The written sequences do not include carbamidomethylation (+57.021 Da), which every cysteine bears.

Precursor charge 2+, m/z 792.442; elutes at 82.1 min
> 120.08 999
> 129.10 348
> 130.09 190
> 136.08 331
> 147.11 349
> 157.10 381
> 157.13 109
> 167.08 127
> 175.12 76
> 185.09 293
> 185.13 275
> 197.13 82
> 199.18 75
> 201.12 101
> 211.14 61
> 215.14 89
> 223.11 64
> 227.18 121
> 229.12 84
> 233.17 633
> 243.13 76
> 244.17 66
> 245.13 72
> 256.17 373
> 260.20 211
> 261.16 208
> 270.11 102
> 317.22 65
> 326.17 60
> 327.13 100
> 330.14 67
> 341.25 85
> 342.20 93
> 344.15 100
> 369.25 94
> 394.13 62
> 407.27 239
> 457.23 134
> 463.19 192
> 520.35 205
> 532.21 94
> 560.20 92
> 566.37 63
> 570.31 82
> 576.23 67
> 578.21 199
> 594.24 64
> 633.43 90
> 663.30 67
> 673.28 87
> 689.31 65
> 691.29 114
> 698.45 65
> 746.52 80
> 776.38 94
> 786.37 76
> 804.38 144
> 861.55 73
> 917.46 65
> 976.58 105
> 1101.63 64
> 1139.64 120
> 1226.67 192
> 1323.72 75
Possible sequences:
#1 IFPSYDDLLLFLK | confident
Formula: C79H118N14O20
Calculated monoisotopic mass: 1582.8647 Da
Bonds covered: 11 of 12
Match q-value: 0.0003
Protein: Uncharacterized protein (TDE_2416, Q73JK2)
Residues: 91-103
Order taken from the database: I1-F2
Explained peaks: 120.08 (Imm-F), 233.17 (a2), 157.10 (int PS-CO), 147.11 (y1), 129.10 (y1-H2O), 136.08 (Imm-Y), 185.09 (int PS), 407.27 (y3), 260.20 (y2), 261.16 (b2), 520.35 (y4), 578.21 (int PSYDD), 1226.67 (y10), 463.19 (int PSYD), 130.09 (y1-NH3), 457.23 (int DDLL), 167.08 (int PS-H2O), 227.18 (int LL), 1139.64 (y9), 691.29 (int PSYDDL), 976.58 (y8), 201.12 (int DL-CO), 344.15 (int DDL), 342.20 (int DLL), 633.43 (y5), 229.12 (int DL), 746.52 (y6), 1323.72 (y11), 199.18 (int LL-CO), 861.55 (y7), 245.13 (int FP), 394.13 (int YDD)

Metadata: The sample is from Treponema denticola ATCC 35405. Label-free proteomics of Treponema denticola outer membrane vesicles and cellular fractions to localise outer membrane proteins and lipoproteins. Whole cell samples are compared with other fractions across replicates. Sample conditions: strain: ATCC 35405. Enzyme used for proteolysis: trypsin. The instrument was Q Exactive, and the fragmentation method was HCD.